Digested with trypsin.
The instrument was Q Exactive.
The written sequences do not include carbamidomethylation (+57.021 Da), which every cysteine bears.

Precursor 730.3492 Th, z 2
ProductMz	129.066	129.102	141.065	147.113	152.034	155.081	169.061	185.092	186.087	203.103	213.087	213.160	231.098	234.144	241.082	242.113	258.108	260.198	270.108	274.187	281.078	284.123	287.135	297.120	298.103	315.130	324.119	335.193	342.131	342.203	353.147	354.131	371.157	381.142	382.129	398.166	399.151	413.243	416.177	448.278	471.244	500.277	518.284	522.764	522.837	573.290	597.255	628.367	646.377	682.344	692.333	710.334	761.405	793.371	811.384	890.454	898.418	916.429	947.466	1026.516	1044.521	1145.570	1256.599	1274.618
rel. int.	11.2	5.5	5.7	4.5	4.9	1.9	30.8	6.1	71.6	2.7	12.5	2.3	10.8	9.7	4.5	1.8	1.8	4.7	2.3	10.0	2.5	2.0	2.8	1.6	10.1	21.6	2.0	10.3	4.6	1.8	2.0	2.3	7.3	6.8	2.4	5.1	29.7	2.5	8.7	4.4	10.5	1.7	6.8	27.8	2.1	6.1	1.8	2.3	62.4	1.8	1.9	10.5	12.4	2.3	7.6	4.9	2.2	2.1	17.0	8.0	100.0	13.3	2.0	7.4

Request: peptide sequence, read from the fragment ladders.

The precursor ion (m/z 730.3492, charge 2+) has a neutral mass of 1458.684 Da.

In the y series, reading runs from the C-terminus and begins at water plus a proton (19.018):
y1 147.113: +128.095 = K
y2 234.144: +87.031 = S
y3 335.193: +101.049 = T
y4 448.278: +113.085 = L/I
y6 646.377: +198.099 = possibly P + T
y7 761.405: +115.028 = D
y8 890.454: +129.049 = E
y9 947.466: +57.012 = G
y10 1044.521: +97.055 = P
y11 1145.570: +101.049 = T
y12 1274.618: +129.048 = E
MH+ exceeds the last y ion by 185.07, corresponding to possibly A + N, or G + Q

b ions, from the N-terminus, starting at a proton (1.007):
b2 186.087: +185.080 = possibly A + N, or G + Q
b3 315.130: +129.043 = E
b4 416.177: +101.047 = T

Partial sequence: [185.080]ETPGED[198.099]LTSK. L = Leu or Ile.

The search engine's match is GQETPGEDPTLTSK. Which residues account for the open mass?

The gap of 185.080 is GQ, calculated 185.080.
The gap of 198.099 is PT, calculated 198.100.
Calculated mass 1458.684 Da; observed 1458.684 Da.

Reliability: very strong
Assigned peaks: 129.102 (y1-H2O), 147.113 (y1), 155.081 (internal PG), 169.061 (b2-NH3), 185.092 (internal DP-CO), 186.087 (b2), 203.103 (internal ET-CO), 213.087 (internal DP), 231.098 (internal ET), 234.144 (y2), 258.108 (internal QE), 284.123 (internal PGE), 287.135 (a3), 297.120 (b3-H2O), 298.103 (b3-NH3), 315.130 (b3), 324.119 (internal EDP-H2O), 335.193 (y3), 342.131 (internal EDP), 398.166 (b4-H2O), 399.151 (b4-NH3), 413.243 (internal PTLT), 416.177 (b4), 448.278 (y4), 522.764 (y10++), 573.290 (y11++), 597.255 (internal PGEDPT), 628.367 (y6-H2O), 646.377 (y6), 761.405 (y7), 890.454 (y8), 947.466 (y9), 1026.516 (y10-H2O), 1044.521 (y10), 1145.570 (y11), 1256.599 (y12-H2O), 1274.618 (y12)